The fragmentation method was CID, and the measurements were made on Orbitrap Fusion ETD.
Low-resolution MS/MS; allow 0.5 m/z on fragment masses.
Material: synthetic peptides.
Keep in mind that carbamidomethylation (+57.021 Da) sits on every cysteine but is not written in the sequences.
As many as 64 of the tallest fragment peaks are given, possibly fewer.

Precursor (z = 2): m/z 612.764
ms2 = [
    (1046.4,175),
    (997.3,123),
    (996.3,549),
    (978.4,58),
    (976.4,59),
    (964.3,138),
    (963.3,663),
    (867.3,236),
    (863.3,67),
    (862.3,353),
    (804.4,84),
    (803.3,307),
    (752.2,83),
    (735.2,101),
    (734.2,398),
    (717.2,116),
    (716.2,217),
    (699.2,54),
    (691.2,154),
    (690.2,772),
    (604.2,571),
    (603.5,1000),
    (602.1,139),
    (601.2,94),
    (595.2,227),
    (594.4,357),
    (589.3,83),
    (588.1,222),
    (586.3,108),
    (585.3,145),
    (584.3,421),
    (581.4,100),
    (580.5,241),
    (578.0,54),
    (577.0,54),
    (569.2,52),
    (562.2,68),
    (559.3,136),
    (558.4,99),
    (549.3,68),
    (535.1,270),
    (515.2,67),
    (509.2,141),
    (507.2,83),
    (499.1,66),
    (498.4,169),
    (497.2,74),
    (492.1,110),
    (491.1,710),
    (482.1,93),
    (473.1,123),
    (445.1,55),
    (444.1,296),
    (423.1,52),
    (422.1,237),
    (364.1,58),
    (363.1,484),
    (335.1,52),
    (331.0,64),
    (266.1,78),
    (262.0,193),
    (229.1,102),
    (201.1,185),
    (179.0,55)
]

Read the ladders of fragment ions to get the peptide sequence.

Precursor m/z = 612.764, charge = 2+, neutral mass = 1223.513 Da.

y series, C-terminal residue first, counted from water plus a proton (19.018):
y1 179.0: +160.0 = C(+57.02)
y2 266.1: +87.1 = S
y3 363.1: +97.0 = P
y4 491.1: +128.0 = K/Q
y6 690.2: +199.1 = a gap (could be A + K/Q, in either order)
y7 803.3: +113.1 = L/I
y8 963.3: +160.0 = C(+57.02)
Last y ion to MH+: 261.2 = a gap (could be C(+57.02) + T, or F + N, or M(+15.99) + N, in either order)

Stepping through the b ions from the N-terminus, beginning from a proton (1.007):
b2 262.0: +261.0 = a gap (could be C(+57.02) + T, or F + N, or M(+15.99) + N, in either order)
b3 422.1: +160.1 = C(+57.02)
b4 535.1: +113.0 = L/I
b6 734.2: +199.1 = a gap (could be A + K/Q, in either order)
b7 862.3: +128.1 = K/Q
b9 1046.4: +184.1 = a gap (could be A + L/I, or P + S, in either order)
Spacing between the final b ion and MH+ minus water: 160.1 = C(+57.02)

Reading, N- to C-terminus: [gap 261.0]CL[gap 199.1](K/Q)PSC (unresolved stretches are given as masses). I and L are not distinguished.

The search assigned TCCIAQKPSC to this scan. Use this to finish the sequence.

- TC(cam): calculated 261.078, observed 261.0
- AQ: calculated 199.096, observed 199.1
The whole peptide comes to 1223.510 Da, against 1223.513 measured.

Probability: 99%
Annotated peaks:
| m/z | ion |
|---|---|
| 179.0 | y1 |
| 266.1 | y2 |
| 363.1 | y3 |
| 491.1 | y4 |
| 690.2 | y6 |
| 803.3 | y7 |
| 963.3 | y8 |
| 482.1 | y8^2+ |
| 562.2 | y9^2+ |
| 262.0 | b2 |
| 422.1 | b3 |
| 535.1 | b4 |
| 734.2 | b6 |
| 862.3 | b7 |
| 1046.4 | b9 |
| 601.2 | y5-18 |
| 602.1 | y5-17 |
| 588.1 | b5-18 |
| 716.2 | b6-18 |
| 507.2 | a4 |
| 473.1 | y4-18 or y8-18^2+ |
| 603.5 | p-18^2+ |
| 364.1 | y3 13C |
| 423.1 | b3 13C |
| 492.1 | y4 13C |
| 589.3 | b5-18 13C |
| 691.2 | y6 13C |
| 735.2 | b6 13C |
| 804.4 | y7 13C |
| 863.3 | b7 13C |
| 964.3 | y8 13C |